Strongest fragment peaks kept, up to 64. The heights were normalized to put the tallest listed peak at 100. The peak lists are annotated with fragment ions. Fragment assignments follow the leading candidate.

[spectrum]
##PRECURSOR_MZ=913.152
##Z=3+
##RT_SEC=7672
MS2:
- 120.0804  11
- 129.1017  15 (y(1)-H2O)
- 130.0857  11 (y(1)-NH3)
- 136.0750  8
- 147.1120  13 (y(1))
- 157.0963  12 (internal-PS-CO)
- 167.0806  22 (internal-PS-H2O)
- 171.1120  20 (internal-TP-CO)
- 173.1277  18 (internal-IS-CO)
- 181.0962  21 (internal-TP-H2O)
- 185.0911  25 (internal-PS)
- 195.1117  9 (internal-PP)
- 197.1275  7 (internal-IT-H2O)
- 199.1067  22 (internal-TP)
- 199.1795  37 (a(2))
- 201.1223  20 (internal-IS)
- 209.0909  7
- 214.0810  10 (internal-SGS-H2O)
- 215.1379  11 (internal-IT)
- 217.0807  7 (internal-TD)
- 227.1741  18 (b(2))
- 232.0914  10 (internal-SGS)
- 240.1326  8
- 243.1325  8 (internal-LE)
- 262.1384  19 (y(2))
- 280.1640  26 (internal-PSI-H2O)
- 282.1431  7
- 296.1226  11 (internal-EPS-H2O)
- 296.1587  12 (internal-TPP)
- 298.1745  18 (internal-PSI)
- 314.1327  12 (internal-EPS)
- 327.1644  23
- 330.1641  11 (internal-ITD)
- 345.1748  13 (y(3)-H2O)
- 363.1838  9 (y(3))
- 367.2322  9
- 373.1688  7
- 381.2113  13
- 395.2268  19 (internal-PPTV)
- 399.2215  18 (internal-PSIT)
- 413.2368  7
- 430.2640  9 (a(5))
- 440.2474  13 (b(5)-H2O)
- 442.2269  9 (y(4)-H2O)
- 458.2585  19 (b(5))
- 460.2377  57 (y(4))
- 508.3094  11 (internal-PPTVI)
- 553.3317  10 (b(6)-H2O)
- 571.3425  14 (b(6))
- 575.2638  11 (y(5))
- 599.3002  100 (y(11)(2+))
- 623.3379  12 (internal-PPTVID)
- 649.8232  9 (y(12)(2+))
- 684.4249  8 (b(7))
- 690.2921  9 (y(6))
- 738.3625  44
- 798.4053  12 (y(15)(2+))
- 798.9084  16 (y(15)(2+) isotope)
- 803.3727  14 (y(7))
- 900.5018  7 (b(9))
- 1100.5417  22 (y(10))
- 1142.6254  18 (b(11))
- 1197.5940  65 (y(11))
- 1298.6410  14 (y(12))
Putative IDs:
1. LISGSLITDLEPSITPPTVIDDPTDK - secure, 99%
Formula: C121H201N27O44; Theoretical neutral mass: 2736.4321 Da; Share of listed intensity explained: 87%; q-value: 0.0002; Observed mass: 2736.434 Da; Stretches of unproven order: S3-S5, T8-D9, L10-E11, P12-I14, P17-V19

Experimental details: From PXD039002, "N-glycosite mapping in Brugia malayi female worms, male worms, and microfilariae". Species: Brugia malayi. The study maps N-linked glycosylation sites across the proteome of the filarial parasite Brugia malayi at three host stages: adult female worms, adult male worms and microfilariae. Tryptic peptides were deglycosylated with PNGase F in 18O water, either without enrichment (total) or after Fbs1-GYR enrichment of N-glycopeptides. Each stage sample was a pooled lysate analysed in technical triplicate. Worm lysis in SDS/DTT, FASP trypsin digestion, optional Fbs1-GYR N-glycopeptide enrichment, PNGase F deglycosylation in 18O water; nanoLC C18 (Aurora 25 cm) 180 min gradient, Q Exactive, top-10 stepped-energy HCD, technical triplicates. Experimental condition: material: microfilariae; time: microfilariae; treatment: PNGase F deglycosylation in 18O water; extract: total tryptic peptides (no enrichment). The digest was prepared with trypsin. Mass spectrometer: Q Exactive. Fragmentation method: HCD.